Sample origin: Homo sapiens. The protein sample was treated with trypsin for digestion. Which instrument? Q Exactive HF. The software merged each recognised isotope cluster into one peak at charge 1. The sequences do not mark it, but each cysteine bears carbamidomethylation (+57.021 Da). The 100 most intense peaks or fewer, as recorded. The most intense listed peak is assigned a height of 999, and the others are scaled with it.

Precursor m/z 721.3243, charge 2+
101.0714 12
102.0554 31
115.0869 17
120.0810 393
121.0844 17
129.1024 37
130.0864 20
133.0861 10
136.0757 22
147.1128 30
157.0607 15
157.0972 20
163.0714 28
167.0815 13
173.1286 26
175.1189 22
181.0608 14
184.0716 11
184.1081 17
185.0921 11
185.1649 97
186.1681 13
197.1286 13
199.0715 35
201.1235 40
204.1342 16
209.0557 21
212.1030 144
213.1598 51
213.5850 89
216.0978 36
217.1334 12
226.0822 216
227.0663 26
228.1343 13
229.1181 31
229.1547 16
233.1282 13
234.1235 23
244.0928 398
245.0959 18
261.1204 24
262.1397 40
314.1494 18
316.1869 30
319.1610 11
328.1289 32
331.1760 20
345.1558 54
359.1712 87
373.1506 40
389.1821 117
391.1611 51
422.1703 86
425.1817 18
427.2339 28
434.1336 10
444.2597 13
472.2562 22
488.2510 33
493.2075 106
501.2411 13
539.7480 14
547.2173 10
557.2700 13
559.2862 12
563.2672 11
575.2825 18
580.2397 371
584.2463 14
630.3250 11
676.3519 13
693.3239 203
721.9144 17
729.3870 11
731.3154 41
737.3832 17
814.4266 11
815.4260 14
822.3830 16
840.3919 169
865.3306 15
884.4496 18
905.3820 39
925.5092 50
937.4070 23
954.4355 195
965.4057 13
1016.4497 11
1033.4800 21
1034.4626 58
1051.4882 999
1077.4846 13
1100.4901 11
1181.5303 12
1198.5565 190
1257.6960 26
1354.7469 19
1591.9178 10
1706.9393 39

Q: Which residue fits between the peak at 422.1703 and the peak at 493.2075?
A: The residue mass of alanine (A) is 71.0371, which matches the gap of 71.0372.

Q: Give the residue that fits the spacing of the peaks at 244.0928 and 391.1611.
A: The peaks are 147.0683 apart, matching phenylalanine (F) with residue mass 147.0684.

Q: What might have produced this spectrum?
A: ENFPNFLSACDK, confident, 99%

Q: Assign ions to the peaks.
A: 102.0554 a1, 120.0810 imm F, 121.0844 imm F M+1, 129.1024 y1-18, 130.0864 y1-17, 147.1128 y1, 173.1286 int LS-28, 184.1081 int PN-28, 201.1235 int LS, 212.1030 int PN, 216.0978 a2, 226.0822 b2-18, 227.0663 b2-17, 244.0928 b2, 245.0959 b2 M+1, 262.1397 y2, 359.1712 int NFP, 373.1506 b3-18, 391.1611 b3, 422.1703 y3, 434.1336 int SACD, 472.2562 int PNFL, 493.2075 y4, 559.2862 int PNFLS, 580.2397 y5, 584.2463 b5-18, 630.3250 int PNFLSA, 693.3239 y6, 731.3154 b6-18, 822.3830 y7-18, 840.3919 y7, 937.4070 y8-17, 954.4355 y8, 1033.4800 y9-18, 1034.4626 y9-17, 1051.4882 y9, 1181.5303 y10-17, 1198.5565 y10